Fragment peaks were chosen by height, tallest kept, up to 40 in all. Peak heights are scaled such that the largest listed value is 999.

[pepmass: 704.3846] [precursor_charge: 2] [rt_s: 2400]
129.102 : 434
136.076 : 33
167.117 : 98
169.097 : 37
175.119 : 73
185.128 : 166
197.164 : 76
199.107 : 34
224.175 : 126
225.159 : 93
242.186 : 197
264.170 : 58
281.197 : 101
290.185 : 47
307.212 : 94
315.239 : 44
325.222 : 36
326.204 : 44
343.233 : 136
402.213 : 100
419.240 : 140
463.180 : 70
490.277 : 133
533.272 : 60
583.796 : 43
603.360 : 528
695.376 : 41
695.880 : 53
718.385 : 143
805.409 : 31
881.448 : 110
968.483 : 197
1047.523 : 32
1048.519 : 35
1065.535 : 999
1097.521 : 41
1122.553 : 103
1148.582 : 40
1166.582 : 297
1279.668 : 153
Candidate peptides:
1. KLTPSYDLAPFR (confidence 99%)
Modifications: none
Chemical formula: C66H102N16O18
Calculated mass: 1406.7558 Da
Source protein: Peroxisomal sarcosine oxidase (PIPOX, Q9P0Z9)
Residues: 367-378
Protein's organism: Homo sapiens
Measured neutral mass: 1406.755 Da
Residues the ladder does not order: P10-F11
Ions assigned: 136.08 (Y immonium), 169.10 (AP internal), 175.12 (y1), 185.13 (LA internal), 199.11 (TP internal), 224.18 (b2-H2O), 225.16 (b2-NH3), 242.19 (b2), 315.24 (a3), 325.22 (b3-H2O), 326.20 (b3-NH3), 343.23 (b3), 402.21 (y3-NH3), 419.24 (y3), 463.18 (PSYD internal), 490.28 (y4), 533.27 (y9²⁺), 583.80 (y10²⁺), 603.36 (y5), 695.38 (precursor-H2O²⁺), 695.88 (precursor-H2O²⁺ iso1), 718.39 (y6), 805.41 (b7), 881.45 (y7), 968.48 (y8), 1047.52 (y9-H2O), 1048.52 (y9-H2O iso1), 1065.54 (y9), 1148.58 (y10-H2O), 1166.58 (y10), 1279.67 (y11)

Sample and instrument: The specimen is from Homo sapiens. Fragmentation was carried out by HCD.